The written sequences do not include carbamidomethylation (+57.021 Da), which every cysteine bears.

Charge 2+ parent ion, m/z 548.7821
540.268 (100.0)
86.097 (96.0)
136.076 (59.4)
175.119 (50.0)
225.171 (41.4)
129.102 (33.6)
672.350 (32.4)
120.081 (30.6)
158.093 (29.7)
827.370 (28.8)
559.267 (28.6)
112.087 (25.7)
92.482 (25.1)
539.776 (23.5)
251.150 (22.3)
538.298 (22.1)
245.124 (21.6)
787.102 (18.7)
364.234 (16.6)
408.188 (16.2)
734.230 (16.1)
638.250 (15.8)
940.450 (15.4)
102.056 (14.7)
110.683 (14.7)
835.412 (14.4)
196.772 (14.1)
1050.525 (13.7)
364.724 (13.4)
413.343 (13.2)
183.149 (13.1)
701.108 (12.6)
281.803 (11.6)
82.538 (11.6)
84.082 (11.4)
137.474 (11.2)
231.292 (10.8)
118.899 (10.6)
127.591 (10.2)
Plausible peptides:
1. RICEIYSR - 99%
Modifications: only the fixed ones; Precursor mass error: +0.1 ppm; Bond coverage: 6 of 7; Residues whose order the peaks leave open: C3-E4
Identified fragments:
immonium L/I	86.097
immonium E	102.056
immonium R-NH3	112.087
immonium Y	136.076
y1-NH3	158.093
y1	175.119
y2-NH3	245.124
y3-NH3	408.188
y4	538.298
parent-H2O++	539.776
parent-NH3++	540.268
b4	559.267
b5	672.350
y6	827.370
b6	835.412
y7	940.450

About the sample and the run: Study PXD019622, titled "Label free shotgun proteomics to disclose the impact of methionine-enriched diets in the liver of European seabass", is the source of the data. Species of origin: Dicentrarchus labrax. Sample conditions: material: liver; time: 85 days of feeding. Cleavage enzyme: trypsin. The instrument was Q Exactive.